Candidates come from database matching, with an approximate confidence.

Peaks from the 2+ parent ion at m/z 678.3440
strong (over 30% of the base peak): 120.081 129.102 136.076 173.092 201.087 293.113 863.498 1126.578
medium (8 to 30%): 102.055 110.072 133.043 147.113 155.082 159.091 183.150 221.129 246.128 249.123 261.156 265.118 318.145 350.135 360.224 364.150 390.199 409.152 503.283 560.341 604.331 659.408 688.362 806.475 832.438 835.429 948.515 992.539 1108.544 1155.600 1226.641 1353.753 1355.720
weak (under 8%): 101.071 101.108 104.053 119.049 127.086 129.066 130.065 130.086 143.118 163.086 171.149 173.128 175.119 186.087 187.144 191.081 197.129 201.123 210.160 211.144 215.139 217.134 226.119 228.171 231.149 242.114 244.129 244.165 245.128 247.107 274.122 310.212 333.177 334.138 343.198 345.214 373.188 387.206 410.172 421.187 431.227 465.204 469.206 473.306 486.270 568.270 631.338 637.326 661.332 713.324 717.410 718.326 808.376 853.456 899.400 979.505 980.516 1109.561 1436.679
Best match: AEYEGFVSIVNK 99%
Mods: none; Elemental formula: C62H94N14O20; Share of listed intensity explained: 57%; From protein: Dipeptidyl peptidase 3 (dpp3, A7RZW4); Location: 337-348; Species: Nematostella vectensis; Measured neutral mass: 1354.673 Da
Identified fragments: imm. K at 101.11 | imm. E at 102.06 | imm. F at 120.08 | y_1-18 at 129.10 | y_1-17 at 130.09 | imm. Y at 136.08 | y_1 at 147.11 | a_2 at 173.09 | int. SI-28 at 173.13 | b_2 at 201.09 | int. SI at 201.12 | y_2-17 at 244.13 | y_2 at 261.16 | int. EY-28 at 265.12 | int. EY at 293.11 | int. EGF at 334.14 | y_3-17 at 343.20 | int. YEG at 350.14 | y_3 at 360.22 | b_3 at 364.15 | y_4 at 473.31 | y_5 at 560.34 | y_6 at 659.41 | y_7 at 806.48 | y_8 at 863.50 | y_9 at 992.54 | y_10 at 1155.60

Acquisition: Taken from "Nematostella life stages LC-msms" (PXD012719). Biological source: Nematostella vectensis. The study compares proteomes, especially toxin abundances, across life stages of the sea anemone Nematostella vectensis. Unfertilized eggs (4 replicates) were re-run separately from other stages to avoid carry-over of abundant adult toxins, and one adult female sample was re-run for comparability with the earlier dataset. The peptides come from proteins digested with trypsin. The instrument in this experiment was Q Exactive. Peaks come from MaxQuant's processed lists, in which most multiply charged fragments are given as 1+.